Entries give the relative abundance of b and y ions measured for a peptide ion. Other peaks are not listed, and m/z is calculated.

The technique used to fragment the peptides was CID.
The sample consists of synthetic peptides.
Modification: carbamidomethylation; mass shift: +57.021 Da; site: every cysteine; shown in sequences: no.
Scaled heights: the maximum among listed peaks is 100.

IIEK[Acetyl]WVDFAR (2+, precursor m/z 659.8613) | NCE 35
227.175 9 (b(2))
246.156 11 (y(2))
356.218 7 (b(3))
393.224 27 (y(3))
397.203 4 (y(6)(2+))
482.256 5 (y(7)(2+))
508.251 78 (y(4))
526.324 38 (b(4))
537.287 11 (b(8)(2+))
546.777 59 (y(8)(2+))
572.805 1 (b(9)(2+))
603.319 17 (y(9)(2+))
607.320 64 (y(5))
712.403 26 (b(5))
793.399 100 (y(6))
811.471 40 (b(6))
926.498 19 (b(7))
963.505 33 (y(7))
1073.567 10 (b(8))
1092.547 59 (y(8))
1144.604 20 (b(9))
1205.631 1 (y(9))

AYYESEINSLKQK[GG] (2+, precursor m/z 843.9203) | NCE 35
261.156 18 (y(1))
389.214 31 (y(2))
398.171 12 (b(3))
416.238 1 (y(6)(2+))
472.780 1 (y(7)(2+))
517.309 100 (y(3))
527.214 16 (b(4))
537.301 1 (y(8)(2+))
580.817 7 (y(9)(2+))
614.246 7 (b(5))
630.393 37 (y(4))
645.338 8 (y(10)(2+))
717.425 75 (y(5))
726.870 62 (y(11)(2+))
743.288 32 (b(6))
808.402 6 (y(12)(2+))
831.468 92 (y(6))
856.372 22 (b(7))
944.552 72 (y(7))
970.415 15 (b(8))
1057.447 22 (b(9))
1073.595 28 (y(8))
1160.627 59 (y(9))
1170.531 31 (b(10))
1289.670 21 (y(10))
1298.626 12 (b(11))
1426.685 47 (b(12))
1452.733 6 (y(11))

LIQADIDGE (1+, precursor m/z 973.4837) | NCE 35
320.109 1 (y(3))
355.234 9 (b(3))
426.271 8 (b(4))
433.193 2 (y(4))
541.298 38 (b(5))
548.220 7 (y(5))
619.257 23 (y(6))
654.382 84 (b(6))
747.316 45 (y(7))
769.409 97 (b(7))
826.430 100 (b(8))
860.400 7 (y(8))

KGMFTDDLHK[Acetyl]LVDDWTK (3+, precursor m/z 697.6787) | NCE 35
248.160 2 (y(2))
434.240 13 (y(3))
464.233 1 (b(4))
523.242 11 (b(9)(2+))
549.267 16 (y(4))
592.309 16 (y(9)(2+))
608.295 35 (b(10)(2+))
648.851 100 (y(10)(2+))
664.294 22 (y(5))
664.837 16 (b(11)(2+))
680.307 12 (b(6))
706.364 4 (y(11)(2+))
714.371 10 (b(12)(2+))
763.362 21 (y(6))
763.878 8 (y(12)(2+))
771.885 9 (b(13)(2+))
795.334 46 (b(7))
814.402 6 (y(13)(2+))
829.398 22 (b(14)(2+))
876.446 27 (y(7))
887.936 4 (y(14)(2+))
908.418 11 (b(8))
922.438 6 (b(15)(2+))
953.456 8 (y(15)(2+))
972.962 14 (b(16)(2+))
981.967 55 (y(16)(2+))
1045.477 5 (b(9))
1046.552 25 (y(8))
1183.611 1 (y(9))

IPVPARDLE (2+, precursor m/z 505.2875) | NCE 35
211.144 13 (b(2))
310.213 15 (b(3))
350.685 15 (y(6)(2+))
375.219 4 (b(7)(2+))
400.219 13 (y(7)(2+))
431.761 4 (b(8)(2+))
448.745 37 (y(8)(2+))
478.302 1 (b(5))
603.310 2 (y(5))
700.362 100 (y(6))
749.430 2 (b(7))
799.431 18 (y(7))
862.515 3 (b(8))
896.484 7 (y(8))

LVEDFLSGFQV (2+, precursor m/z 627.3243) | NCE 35
213.160 3 (b(2))
246.145 9 (y(2))
342.202 5 (b(3))
393.213 3 (y(3))
450.235 14 (y(4))
457.229 10 (b(4))
537.267 94 (y(5))
604.298 39 (b(5))
650.351 25 (y(6))
717.382 100 (b(6))
797.419 9 (y(7))
804.414 23 (b(7))
861.435 5 (b(8))
912.446 7 (y(8))
1008.504 23 (b(9))
1041.489 3 (y(9))
1136.562 13 (b(10))

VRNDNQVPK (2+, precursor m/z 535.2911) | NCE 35
244.166 46 (y(2))
300.148 1 (b(5)(2+))
343.234 2 (y(3))
364.178 5 (b(6)(2+))
407.706 1 (y(7)(2+))
413.712 2 (b(7)(2+))
462.238 1 (b(8)(2+))
471.293 1 (y(4))
485.247 18 (b(4))
585.336 12 (y(5))
599.290 2 (b(5))
727.348 13 (b(6))
814.405 2 (y(7))
826.417 100 (b(7))